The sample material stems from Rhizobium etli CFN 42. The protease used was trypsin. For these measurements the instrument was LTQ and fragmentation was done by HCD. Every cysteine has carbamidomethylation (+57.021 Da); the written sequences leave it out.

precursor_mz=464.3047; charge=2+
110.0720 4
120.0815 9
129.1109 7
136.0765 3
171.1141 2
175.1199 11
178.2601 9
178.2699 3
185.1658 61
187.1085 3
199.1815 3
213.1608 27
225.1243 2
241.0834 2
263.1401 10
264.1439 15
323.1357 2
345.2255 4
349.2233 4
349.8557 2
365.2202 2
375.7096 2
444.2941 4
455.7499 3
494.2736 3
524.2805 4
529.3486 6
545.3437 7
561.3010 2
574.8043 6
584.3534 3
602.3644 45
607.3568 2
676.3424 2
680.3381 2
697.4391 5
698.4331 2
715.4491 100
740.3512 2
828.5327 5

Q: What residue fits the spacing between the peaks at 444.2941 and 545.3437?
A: The residue matching the gap of 101.0496 is threonine (T), residue mass 101.0477.

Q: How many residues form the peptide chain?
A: Length: 9 residues.

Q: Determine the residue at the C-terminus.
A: It is arginine (R).

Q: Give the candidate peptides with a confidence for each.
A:
1. VILGTVAVR (firm)

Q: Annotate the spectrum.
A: int. LG 171.1141, y1 175.1199, a2 185.1658, b2 213.1608, y3 345.2255, y7-H2O++ 349.2233, y4 444.2941, y5 545.3437, y6-H2O 584.3534, y6 602.3644, y7-H2O 697.4391, y7 715.4491, y8 828.5327

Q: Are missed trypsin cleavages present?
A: No missed cleavages.